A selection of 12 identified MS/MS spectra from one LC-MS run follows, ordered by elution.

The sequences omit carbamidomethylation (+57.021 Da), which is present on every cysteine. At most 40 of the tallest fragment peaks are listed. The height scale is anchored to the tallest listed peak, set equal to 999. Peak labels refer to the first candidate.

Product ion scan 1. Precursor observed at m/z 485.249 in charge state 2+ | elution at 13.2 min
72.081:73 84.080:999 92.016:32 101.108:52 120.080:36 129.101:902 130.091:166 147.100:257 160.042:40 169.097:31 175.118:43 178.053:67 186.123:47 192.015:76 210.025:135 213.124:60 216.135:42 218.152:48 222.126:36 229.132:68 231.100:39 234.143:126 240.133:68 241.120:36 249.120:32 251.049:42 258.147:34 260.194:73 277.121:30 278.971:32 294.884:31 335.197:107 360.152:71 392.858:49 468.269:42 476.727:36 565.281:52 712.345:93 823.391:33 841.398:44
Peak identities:
* 234.143 = y2+ +SK
* 335.197 = y3+ +T
* 565.281 = y5+ +TE
* 712.345 = y6+ +F
* 841.398 = y7+ +E
* 258.147 = b2+ +KE
* 823.391 = b7+
* 129.101 = y1-H2O+
* 216.135 = y2-H2O+
* 240.133 = b2-H2O+
* 241.120 = b2-NH3+
* 101.108 = a1+
* 476.727 = prec-NH3++
* 84.080 = immonium K-NH3
* 120.080 = immonium F
Match: KEFTETSK (99%)
Modifications: none; Calculated monoisotopic mass: 968.4815 Da; Share of listed intensity explained: 62%; Source protein: Polyribonucleotide nucleotidyltransferase (pnp, Q97S28); Position in protein: 727-734

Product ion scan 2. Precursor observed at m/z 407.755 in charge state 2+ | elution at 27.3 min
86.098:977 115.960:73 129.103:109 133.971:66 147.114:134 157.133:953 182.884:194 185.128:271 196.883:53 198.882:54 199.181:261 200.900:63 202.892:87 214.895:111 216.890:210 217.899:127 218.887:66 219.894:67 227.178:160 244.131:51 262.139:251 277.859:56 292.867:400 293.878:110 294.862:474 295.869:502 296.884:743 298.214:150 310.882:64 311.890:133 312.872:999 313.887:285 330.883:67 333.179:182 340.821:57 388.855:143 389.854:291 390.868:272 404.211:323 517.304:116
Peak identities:
* 147.114 = y1+ +K
* 262.139 = y2+ +D
* 333.179 = y3+ +A
* 404.211 = y4+ +A
* 517.304 = y5+ +I
* 185.128 = b2+ +AI
* 298.214 = b3+ +I
* 129.103 = y1-H2O+
* 244.131 = y2-H2O+
* 157.133 = a2+
* 86.098 = immonium L/I
Match: AIIIAADK (99%)
Modifications: none; Calculated monoisotopic mass: 813.4960 Da; Share of listed intensity explained: 36%; Source protein: PTS system, fructose specific IIABC components (SP_0877, A0A0H2UPH7); Position in protein: 223-230

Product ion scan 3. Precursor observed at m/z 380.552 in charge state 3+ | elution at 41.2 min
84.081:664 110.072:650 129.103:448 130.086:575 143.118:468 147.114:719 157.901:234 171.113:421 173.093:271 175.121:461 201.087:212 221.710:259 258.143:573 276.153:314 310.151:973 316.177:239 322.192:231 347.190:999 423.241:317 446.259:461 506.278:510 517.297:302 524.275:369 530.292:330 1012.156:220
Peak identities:
* 147.114 = y1+ +K
* 276.153 = y2+ +E
* 347.190 = y3+ +A
* 446.259 = y4+ +V
* 517.297 = y5+ +A
* 173.093 = b2+ +TA
* 310.151 = b3+ +H
* 423.241 = b4+ +I
* 524.275 = b5+ +T
* 129.103 = y1-H2O+
* 130.086 = y1-NH3+
* 258.143 = y2-H2O+
* 506.278 = b5-H2O+
* 143.118 = internal VA-CO
* 171.113 = internal VA
* 201.087 = internal AE
* 84.081 = immonium K-NH3
* 110.072 = immonium H
Match: TAHITVAVAEK (99%)
Modifications: none; Calculated monoisotopic mass: 1138.6346 Da; Share of listed intensity explained: 82%; Source protein: Large ribosomal subunit protein uL22 (rplV, P61182); Position in protein: 104-114

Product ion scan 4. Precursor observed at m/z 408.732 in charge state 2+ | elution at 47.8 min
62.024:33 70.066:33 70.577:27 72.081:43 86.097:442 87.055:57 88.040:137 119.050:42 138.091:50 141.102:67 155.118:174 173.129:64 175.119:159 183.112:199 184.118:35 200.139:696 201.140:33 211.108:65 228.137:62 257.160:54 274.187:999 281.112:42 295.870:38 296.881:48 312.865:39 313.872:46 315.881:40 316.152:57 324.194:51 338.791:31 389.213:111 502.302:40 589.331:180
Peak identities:
* 175.119 = y1+ +R
* 274.187 = y2+ +V
* 389.213 = y3+ +D
* 502.302 = y4+ +L
* 589.331 = y5+ +S
* 228.137 = b2+ +NL
* 257.160 = y2-NH3+
* 211.108 = b2-NH3+
* 87.055 = a1+
* 200.139 = a2+
* 316.152 = internal SLD
* 72.081 = immonium V
* 86.097 = immonium L/I
* 88.040 = immonium D
* 201.140 = a2+ 13C
Match: NLSLDVR (99%)
Modifications: none; Calculated monoisotopic mass: 815.4501 Da; Share of listed intensity explained: 75%; Source protein: Sugar ABC transporter, ATP-binding protein (SP_0846, A0A0H2UPF8); Position in protein: 277-283

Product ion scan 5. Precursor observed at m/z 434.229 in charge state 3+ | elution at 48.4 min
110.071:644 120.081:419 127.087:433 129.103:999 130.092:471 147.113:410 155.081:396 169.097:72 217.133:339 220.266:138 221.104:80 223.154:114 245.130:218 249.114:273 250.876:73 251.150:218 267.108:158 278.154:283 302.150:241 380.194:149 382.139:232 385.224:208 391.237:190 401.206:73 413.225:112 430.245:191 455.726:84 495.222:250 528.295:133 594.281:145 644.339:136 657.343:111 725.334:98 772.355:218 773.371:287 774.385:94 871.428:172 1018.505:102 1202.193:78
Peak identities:
* 147.113 = y1+ +K
* 278.154 = y2+ +M
* 391.237 = y3+ +L
* 528.295 = y4+ +H
* 657.343 = y5+ +E
* 772.355 = y6+ +D
* 871.428 = y7+ +V
* 1018.505 = y8+ +F
* 430.245 = b4+
* 644.339 = b6+ +VD
* 773.371 = b7+ +E
* 455.726 = b8++ +H
* 129.103 = y1-H2O+
* 169.097 = b2-NH3+
* 413.225 = b4-NH3+
* 302.150 = internal GPF
* 380.194 = internal EHL
* 495.222 = internal DEHL
* 110.071 = immonium H
* 120.081 = immonium F
Match: KGPFVDEHLMK (99%)
Modifications: none; Calculated monoisotopic mass: 1299.6645 Da; Share of listed intensity explained: 58%; Source protein: Small ribosomal subunit protein uS19 (rpsS, P0A4B5); Position in protein: 7-17

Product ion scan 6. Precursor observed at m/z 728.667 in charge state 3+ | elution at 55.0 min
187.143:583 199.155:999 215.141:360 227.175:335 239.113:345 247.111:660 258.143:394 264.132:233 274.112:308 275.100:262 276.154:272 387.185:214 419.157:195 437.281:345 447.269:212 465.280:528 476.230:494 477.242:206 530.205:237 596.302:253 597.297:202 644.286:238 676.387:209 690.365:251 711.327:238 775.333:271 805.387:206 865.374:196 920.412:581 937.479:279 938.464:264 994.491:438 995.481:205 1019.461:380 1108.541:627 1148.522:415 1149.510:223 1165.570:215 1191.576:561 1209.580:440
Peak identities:
* 276.154 = y2+ +EK
* 476.230 = y4+ +AE
* 690.365 = y6+ +TI
* 805.387 = y7+ +D
* 920.412 = y8+ +D
* 1148.522 = y10+ +EV
* 258.143 = y2-H2O+
* 387.185 = y3-H2O+
* 275.100 = b2-NH3+
* 419.157 = b4-NH3+
* 264.132 = a2+
Match: QYGSELDDKEVDDTIAEEK (90%)
Modifications: none; Calculated monoisotopic mass: 2182.9754 Da; Share of listed intensity explained: 25%; Source protein: Foldase protein PrsA (prsA, Q97R51); Position in protein: 69-87

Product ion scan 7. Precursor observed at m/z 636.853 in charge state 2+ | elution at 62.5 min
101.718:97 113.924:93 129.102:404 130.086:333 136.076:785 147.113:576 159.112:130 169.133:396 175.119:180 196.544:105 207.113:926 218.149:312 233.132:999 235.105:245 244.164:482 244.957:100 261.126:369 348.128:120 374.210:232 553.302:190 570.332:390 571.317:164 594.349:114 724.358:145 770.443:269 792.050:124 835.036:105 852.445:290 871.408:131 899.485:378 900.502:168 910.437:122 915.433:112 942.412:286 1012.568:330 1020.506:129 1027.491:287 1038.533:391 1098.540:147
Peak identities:
* 175.119 = y1+ +R
* 570.332 = y5+
* 770.443 = y7+ +SI
* 899.485 = y8+ +E
* 1012.568 = y9+ +I
* 261.126 = b2+ +M[Oxidation]I
* 374.210 = b3+ +I
* 553.302 = y5-NH3+
* 233.132 = a2+
Match: M[Oxidation]IIESIPNALR (99%)
Modifications: oxidation on M1; Calculated monoisotopic mass: 1271.6908 Da; Share of listed intensity explained: 30%; Source protein: Xanthine/uracil permease family protein (SP_0287, A0A0H2UNH2); Position in protein: 139-149

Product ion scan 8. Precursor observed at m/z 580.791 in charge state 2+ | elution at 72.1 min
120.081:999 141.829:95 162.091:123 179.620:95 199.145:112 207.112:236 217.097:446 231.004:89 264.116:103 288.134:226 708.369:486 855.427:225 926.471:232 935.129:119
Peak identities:
* 708.369 = y6+
* 855.427 = y7+ +F
* 926.471 = y8+ +A
* 217.097 = b2-H2O+
* 288.134 = b3-H2O+
* 207.112 = a2+
* 120.081 = immonium F
Match: FSAFGFESIR (90%)
Modifications: none; Calculated monoisotopic mass: 1159.5662 Da; Share of listed intensity explained: 79%; Source protein: Transketolase, N-terminal subunit (SP_2128, A0A0H2US62); Position in protein: 202-211

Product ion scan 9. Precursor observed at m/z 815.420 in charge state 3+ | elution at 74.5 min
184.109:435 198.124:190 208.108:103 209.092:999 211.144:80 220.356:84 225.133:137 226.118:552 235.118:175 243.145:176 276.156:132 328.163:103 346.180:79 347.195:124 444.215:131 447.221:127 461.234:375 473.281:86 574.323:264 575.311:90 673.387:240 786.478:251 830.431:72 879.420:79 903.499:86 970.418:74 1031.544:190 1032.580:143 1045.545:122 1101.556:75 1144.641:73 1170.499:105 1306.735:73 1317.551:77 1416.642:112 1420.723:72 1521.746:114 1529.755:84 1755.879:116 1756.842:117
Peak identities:
* 276.156 = y2+ +EK
* 347.195 = y3+ +A
* 461.234 = y4+ +N
* 574.323 = y5+ +I
* 673.387 = y6+ +V
* 786.478 = y7+ +I
* 1420.723 = y13+
* 1755.879 = y16+ +PHT
* 1101.556 = y20++
* 243.145 = b2+ +NK
* 444.215 = y4-NH3+
* 225.133 = b2-H2O+
* 226.118 = b2-NH3+
* 447.221 = internal PTFT
Match: NKPTFTPHTDTGDFVIVINAEK (90%)
Modifications: none; Calculated monoisotopic mass: 2443.2383 Da; Share of listed intensity explained: 41%; Source protein: Large ribosomal subunit protein uL13 (rplM, A0A0H2UNF0); Position in protein: 42-63

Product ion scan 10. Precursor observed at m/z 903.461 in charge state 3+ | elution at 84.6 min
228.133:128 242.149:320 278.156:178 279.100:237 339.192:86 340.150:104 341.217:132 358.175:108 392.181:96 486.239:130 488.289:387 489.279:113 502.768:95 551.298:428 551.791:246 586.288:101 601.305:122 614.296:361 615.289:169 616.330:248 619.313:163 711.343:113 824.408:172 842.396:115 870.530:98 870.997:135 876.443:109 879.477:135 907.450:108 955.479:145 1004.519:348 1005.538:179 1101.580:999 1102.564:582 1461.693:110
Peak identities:
* 278.156 = y2+ +MK
* 488.289 = y4+ +PL
* 1004.519 = y9+
* 502.768 = y9++
* 1101.580 = y10+ +P
* 551.298 = y10++
* 279.100 = b2+ +YD
* 392.181 = b3+ +L
* 619.313 = b5+ +QV
* 601.305 = b5-H2O+
* 242.149 = internal LQ
* 358.175 = internal PPY
* 486.239 = internal PPYQ
* 614.296 = internal PPYQGA
Match: YDLQVLEDDKQLFPPYQGAPLMK (90%)
Modifications: none; Calculated monoisotopic mass: 2707.3567 Da; Share of listed intensity explained: 54%; Source protein: Choline transporter (proWX, A0A0H2URM9); Position in protein: 428-450

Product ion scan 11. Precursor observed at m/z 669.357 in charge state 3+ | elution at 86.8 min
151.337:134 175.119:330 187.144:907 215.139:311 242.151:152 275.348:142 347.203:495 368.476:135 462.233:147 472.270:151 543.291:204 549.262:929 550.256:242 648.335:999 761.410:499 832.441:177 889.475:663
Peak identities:
* 175.119 = y1+ +R
* 347.203 = y3+ +TA
* 462.233 = y4+ +D
* 549.262 = y5+ +S
* 648.335 = y6+ +V
* 761.410 = y7+ +L
* 832.441 = y8+ +A
* 889.475 = y9+ +G
* 215.139 = b2+ +TI
* 543.291 = b6-H2O+
* 187.144 = a2+
* 242.151 = internal ALG
Match: TIFGAALGSEGLGALVSDTAR (90%)
Modifications: none; Calculated monoisotopic mass: 2005.0480 Da; Share of listed intensity explained: 88%; Source protein: Xanthine/uracil permease family protein (SP_0287, A0A0H2UNH2); Position in protein: 272-292

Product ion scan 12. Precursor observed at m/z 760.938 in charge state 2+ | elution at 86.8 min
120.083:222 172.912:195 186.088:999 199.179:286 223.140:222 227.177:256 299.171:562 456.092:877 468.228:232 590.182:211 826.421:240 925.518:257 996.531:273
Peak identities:
* 826.421 = y8+
* 996.531 = y10+ +AV
* 186.088 = b2+ +AN
* 299.171 = b3+ +I
* 199.179 = internal IL-CO
* 227.177 = internal IL
Match: ANILLAVTGSIASYK (90%)
Modifications: none; Calculated monoisotopic mass: 1519.8610 Da; Share of listed intensity explained: 54%; Source protein: Phosphopantothenoylcysteine decarboxylase (SP_1231, A0A0H2UQD2); Position in protein: 2-16

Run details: The sample was sourced from Streptococcus pneumoniae TIGR4. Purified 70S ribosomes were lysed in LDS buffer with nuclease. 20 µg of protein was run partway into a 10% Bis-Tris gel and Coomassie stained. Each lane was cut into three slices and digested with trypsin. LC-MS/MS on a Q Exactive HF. Conditions of this sample: strain: TIGR4; material: purified 70S ribosome; genotype: wild type; extract: in-gel trypsin digest, three gel slices. Protein digestion was performed with trypsin. Instrument: Q Exactive HF.